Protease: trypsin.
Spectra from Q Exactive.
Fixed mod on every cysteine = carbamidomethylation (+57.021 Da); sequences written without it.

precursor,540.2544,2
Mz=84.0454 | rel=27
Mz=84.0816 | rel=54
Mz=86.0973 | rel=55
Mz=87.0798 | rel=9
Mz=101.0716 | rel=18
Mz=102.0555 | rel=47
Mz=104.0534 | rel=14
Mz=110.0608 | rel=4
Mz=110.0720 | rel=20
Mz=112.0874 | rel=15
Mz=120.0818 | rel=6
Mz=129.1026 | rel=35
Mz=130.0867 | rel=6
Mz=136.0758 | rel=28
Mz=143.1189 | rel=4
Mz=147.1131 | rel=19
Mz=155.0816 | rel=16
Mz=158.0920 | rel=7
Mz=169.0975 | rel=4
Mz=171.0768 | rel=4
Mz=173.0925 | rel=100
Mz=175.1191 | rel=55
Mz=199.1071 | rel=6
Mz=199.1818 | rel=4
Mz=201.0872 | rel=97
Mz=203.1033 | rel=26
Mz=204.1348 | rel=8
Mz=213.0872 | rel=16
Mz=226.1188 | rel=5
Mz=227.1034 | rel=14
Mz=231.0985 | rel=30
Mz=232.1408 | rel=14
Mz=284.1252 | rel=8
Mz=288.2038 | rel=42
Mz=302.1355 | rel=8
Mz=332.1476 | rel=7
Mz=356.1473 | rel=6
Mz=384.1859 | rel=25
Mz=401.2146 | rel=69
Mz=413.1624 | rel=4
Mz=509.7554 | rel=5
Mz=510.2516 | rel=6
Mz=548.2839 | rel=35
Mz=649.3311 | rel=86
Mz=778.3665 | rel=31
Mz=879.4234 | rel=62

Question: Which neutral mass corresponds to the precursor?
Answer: Mass (neutral) 1078.494 Da, computed as (m/z − 1.00728) × 2.

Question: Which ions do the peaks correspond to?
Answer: 175.1191 y1 +R | 401.2146 y3 +PE | 548.2839 y4 +F | 649.3311 y5 +T | 778.3665 y6 +E | 879.4234 y7 +T | 201.0872 b2 +AE | 302.1355 b3 +T | 158.0920 y1-17 | 384.1859 y3-17 | 284.1252 b3-18 | 413.1624 b4-18 | 173.0925 a2 | 199.1071 internal PE-28 | 203.1033 internal ET-28 | 213.0872 internal ET-18 | 227.1034 internal PE | 231.0985 internal ET | 332.1476 internal TET | 84.0454 imm. E-18 | 102.0555 imm. E | 112.0874 imm. R-17 | 120.0818 imm. F

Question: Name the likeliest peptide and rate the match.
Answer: AETETFPER (99%)